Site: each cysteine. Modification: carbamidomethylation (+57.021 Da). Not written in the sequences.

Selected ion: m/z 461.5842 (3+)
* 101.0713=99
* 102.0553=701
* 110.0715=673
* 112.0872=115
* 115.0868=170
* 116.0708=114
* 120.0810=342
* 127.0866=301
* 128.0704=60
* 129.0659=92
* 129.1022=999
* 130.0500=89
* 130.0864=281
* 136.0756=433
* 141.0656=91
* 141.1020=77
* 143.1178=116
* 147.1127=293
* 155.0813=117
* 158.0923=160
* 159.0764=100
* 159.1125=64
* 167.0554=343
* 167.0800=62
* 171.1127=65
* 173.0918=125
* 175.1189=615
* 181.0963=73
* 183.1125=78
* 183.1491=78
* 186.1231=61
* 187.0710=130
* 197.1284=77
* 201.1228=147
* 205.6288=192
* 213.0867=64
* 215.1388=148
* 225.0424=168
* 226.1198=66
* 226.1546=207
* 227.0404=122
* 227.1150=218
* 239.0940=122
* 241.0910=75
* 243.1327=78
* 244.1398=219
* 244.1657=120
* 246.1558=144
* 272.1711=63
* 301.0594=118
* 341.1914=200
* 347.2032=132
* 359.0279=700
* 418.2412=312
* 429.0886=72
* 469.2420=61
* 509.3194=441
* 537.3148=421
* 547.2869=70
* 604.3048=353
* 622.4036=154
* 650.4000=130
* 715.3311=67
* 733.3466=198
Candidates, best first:
1) SRPPVLEGEATAR: 0.99
Modified residues: none
Chemical formula: C58H99N19O20
Calculated monoisotopic mass: 1381.7314 Da
Mass error: -0.4 ppm
Intensity explained: 36%
Bond coverage: 10 of 12
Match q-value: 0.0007
Observed mass: 1381.731 Da
Peptide ends: one end was not made by the enzyme
Order not shown by the fragments: S1-R2, P4-V5
Matched peaks:
ion	m/z
y1	175.12
y2	246.16
y3	347.20
y4	418.24
y5	547.29
y6	604.30
y7	733.35
b2	244.14
b3	341.19
b5	537.31
b6	650.40
y1-17	158.09
y7-18	715.33
b2-17	227.12
a5	509.32
a6	622.40
E immonium	102.06
R-17 immonium	112.09

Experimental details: Proteins were proteolysed with trypsin. Ion dissociation was performed by HCD.